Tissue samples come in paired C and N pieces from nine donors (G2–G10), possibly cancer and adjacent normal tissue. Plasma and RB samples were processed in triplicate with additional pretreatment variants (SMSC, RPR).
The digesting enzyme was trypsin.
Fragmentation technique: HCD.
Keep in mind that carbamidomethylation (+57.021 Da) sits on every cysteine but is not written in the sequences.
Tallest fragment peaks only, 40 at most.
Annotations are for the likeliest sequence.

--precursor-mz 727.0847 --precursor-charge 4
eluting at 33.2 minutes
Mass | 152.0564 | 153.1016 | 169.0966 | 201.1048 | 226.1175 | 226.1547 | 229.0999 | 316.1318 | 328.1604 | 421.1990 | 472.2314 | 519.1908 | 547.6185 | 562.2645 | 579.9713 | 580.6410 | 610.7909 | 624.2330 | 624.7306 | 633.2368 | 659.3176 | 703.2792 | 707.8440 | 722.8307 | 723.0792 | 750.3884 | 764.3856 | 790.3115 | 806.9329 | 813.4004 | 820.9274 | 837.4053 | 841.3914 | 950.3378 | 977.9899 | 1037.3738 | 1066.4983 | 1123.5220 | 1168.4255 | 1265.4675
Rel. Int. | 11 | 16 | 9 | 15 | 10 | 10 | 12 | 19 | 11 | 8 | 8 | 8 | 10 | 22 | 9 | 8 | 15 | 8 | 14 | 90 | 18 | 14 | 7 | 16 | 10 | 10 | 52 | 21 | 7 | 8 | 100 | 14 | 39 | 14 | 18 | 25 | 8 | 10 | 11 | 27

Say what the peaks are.
m/z 328.1604: y3 +HAT
m/z 703.2792: y6 +SCQ
m/z 790.3115: y7 +S
m/z 950.3378: y8 +C
m/z 1037.3738: y9 +S
m/z 519.1908: y9^2
m/z 1265.4675: y11 +PM
m/z 633.2368: y11^2
m/z 316.1318: b6^2
m/z 841.3914: b8 +PL
m/z 421.1990: b8^2
m/z 1066.4983: b10 +PQ
m/z 1123.5220: b11 +G
m/z 562.2645: b11^2
m/z 610.7909: b12^2 +P
m/z 659.3176: b13^2 +P
m/z 707.8440: b14^2 +P
m/z 472.2314: b14^3
m/z 764.3856: b15^2 +L
m/z 820.9274: b16^2 +L
m/z 547.6185: b16^3
m/z 579.9713: b17^3 +P
m/z 624.2330: y11-18^2
m/z 813.4004: a8
m/z 722.8307: prec-17^4
m/z 201.1048: internal PM-28
m/z 226.1175: internal PQ
m/z 229.0999: internal PM
m/z 723.0792: prec-17^4 13C

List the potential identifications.
DHSHGPPLPQGPPPLLPMSCSSCQHAT
Match confidence: almost certain

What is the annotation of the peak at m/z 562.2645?
The peak at m/z 562.2645 is assigned to b11^2, which represents the first 11 residues (DHSHGPPLPQG), charge 2+.

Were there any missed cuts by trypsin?
No site was missed.

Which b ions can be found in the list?
b6, b8, b10, b11, b12, b13, b14, b15, b16 and b17.

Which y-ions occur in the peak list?
y3, y6, y7, y8, y9 and y11.